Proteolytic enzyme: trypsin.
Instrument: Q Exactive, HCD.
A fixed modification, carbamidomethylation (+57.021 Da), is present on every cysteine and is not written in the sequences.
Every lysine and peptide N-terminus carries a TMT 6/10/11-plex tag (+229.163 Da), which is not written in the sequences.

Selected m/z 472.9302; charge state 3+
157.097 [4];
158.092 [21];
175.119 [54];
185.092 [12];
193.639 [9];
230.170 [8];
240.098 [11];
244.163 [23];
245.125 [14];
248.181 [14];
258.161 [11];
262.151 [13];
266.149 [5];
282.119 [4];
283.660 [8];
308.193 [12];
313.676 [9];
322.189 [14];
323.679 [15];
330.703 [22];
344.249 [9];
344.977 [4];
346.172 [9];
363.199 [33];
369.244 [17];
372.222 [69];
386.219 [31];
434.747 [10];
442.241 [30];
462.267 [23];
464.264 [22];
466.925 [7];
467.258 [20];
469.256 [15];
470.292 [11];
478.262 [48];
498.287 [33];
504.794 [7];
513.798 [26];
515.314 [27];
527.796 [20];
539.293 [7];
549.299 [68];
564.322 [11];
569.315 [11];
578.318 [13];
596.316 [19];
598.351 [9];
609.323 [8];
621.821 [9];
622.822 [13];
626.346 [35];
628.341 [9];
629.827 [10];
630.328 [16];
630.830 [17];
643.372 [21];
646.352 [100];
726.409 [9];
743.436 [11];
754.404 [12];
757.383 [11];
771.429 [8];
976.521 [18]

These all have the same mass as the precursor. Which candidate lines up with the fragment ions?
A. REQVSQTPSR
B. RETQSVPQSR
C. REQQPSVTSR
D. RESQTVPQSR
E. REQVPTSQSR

C. How many b and y ions match? 8 for A, 6 for B, 18 for C, 6 for D and 8 for E.

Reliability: 99%
Peaks accounted for:
646.352  y6
549.299  y5
175.119  y1
478.262  b6^2
626.346  b3-17
498.287  b2-17
363.199  y3
386.219  b4^2
515.314  b2
462.267  y4
643.372  b3
158.092  y1-17
527.796  b7^2
467.258  parent-17^3
469.256  b6-18^2
323.679  y6^2
245.125  y2-17
322.189  b3^2
578.318  b8^2
262.151  y2
754.404  b4-17
185.092  int PS
743.436  a4
757.383  y7-17
569.315  b8-18^2
258.161  b2^2
434.747  b5^2
313.676  b3-17^2
193.639  b1^2
346.172  y3-17
628.341  y6-18
771.429  b4
230.170  tag ion
466.925  parent-18^3
266.149  y5-18^2
157.097  int PS-28